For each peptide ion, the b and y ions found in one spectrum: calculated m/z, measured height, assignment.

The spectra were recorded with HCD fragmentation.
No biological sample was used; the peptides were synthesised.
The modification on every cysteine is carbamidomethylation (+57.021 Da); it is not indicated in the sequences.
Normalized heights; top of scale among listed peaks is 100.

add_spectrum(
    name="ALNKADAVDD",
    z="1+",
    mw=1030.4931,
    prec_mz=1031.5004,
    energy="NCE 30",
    mz=[185.128, 299.171, 427.266, 498.303, 613.330, 684.367, 733.336, 783.436, 847.379, 898.463, 960.463],
    intensity=[14, 41, 40, 100, 83, 54, 25, 77, 21, 37, 7],
    ion=["b2+", "b3+", "b4+", "b5+", "b6+", "b7+", "y7+", "b8+", "y8+", "b9+", "y9+"]
)

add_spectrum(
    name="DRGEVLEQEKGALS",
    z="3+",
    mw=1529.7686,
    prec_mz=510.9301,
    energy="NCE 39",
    mz=[106.050, 219.134, 272.135, 335.680, 400.201, 458.199, 475.287, 557.268, 592.799, 604.330, 621.310, 656.828, 670.352, 732.389, 799.394, 861.431, 927.453, 1056.496],
    intensity=[58, 7, 6, 1, 2, 80, 12, 100, 2, 8, 22, 12, 47, 4, 30, 2, 13, 18],
    ion=["y1+", "y2+", "b2+", "b6++", "b7++", "b4+", "y5+", "b5+", "b10++", "y6+", "b11++", "b12++", "b6+", "y7+", "b7+", "y8+", "b8+", "b9+"]
)

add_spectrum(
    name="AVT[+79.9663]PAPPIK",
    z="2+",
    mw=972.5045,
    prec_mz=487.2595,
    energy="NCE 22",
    mz=[147.113, 171.113, 311.700, 352.127, 357.250, 402.207, 451.741, 454.302, 520.217, 525.340, 622.392, 803.406, 827.406],
    intensity=[13, 29, 5, 75, 3, 15, 7, 34, 12, 6, 100, 50, 5],
    ion=["y1+", "b2+", "y6++", "b3+", "y3+", "y7++", "y8++", "y4+", "b5+", "y5+", "y6+", "y7+", "b8+"]
)

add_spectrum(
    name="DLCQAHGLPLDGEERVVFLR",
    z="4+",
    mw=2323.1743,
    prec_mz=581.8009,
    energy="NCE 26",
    mz=[229.118, 389.149, 391.666, 448.208, 459.780, 477.265, 552.812, 579.653, 603.332, 610.325, 639.301, 646.018, 666.867, 699.362, 715.394, 782.325, 800.446, 868.976, 895.409, 904.494],
    intensity=[10, 2, 1, 2, 3, 20, 9, 4, 4, 11, 2, 7, 6, 100, 37, 2, 6, 2, 6, 2],
    ion=["b2+", "b3+", "b7++", "b8++", "y7++", "y12+++", "y9++", "y15+++", "y16+++", "y10++", "b12++", "y17+++", "y11++", "y18+++", "y12++", "b7+", "y14++", "y15++", "b8+", "y16++"]
)

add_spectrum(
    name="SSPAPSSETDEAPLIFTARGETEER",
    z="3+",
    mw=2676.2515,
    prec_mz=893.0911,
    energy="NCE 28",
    mz=[175.071, 175.119, 272.124, 304.162, 343.161, 440.214, 534.252, 598.289, 720.316, 759.899, 795.418, 859.939, 917.453, 967.976, 1032.498, 1076.014, 1119.530, 1168.056, 1203.575, 1252.101],
    intensity=[4, 5, 7, 8, 12, 1, 2, 2, 2, 12, 13, 20, 16, 24, 12, 25, 22, 100, 9, 5],
    ion=["b2+", "y1+", "b3+", "y2+", "b4+", "b5+", "y4+", "y10++", "y6+", "y13++", "y14++", "y15++", "y16++", "y17++", "y18++", "y19++", "y20++", "y21++", "y22++", "y23++"]
)

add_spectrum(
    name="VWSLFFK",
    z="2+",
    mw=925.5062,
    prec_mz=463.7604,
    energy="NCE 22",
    mz=[147.113, 286.155, 294.181, 373.187, 414.226, 441.250, 554.334, 641.366, 827.445],
    intensity=[2, 33, 4, 2, 4, 4, 4, 100, 36],
    ion=["y1+", "b2+", "y2+", "b3+", "y6++", "y3+", "y4+", "y5+", "y6+"]
)

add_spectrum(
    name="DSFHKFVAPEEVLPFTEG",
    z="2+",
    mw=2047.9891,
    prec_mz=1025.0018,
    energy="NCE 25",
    mz=[306.130, 453.198, 487.194, 550.251, 615.289, 644.304, 663.335, 693.838, 750.380, 762.357, 798.906, 850.438, 861.425, 872.441, 891.446, 922.965, 923.972, 932.462, 967.488, 987.486, 1117.541, 1158.558, 1188.578, 1287.600, 1386.669, 1499.753],
    intensity=[8, 1, 4, 100, 6, 3, 16, 12, 18, 5, 5, 2, 18, 11, 1, 10, 1, 28, 2, 15, 15, 2, 6, 2, 6, 16],
    ion=["y3+", "y4+", "b4+", "y5+", "b5+", "b11++", "y6+", "b12++", "b13++", "b6+", "b14++", "y15++", "b7+", "b15++", "y8+", "b16++", "y16++", "b8+", "y17++", "b17++", "y10+", "b10+", "y11+", "b11+", "b12+", "b13+"]
)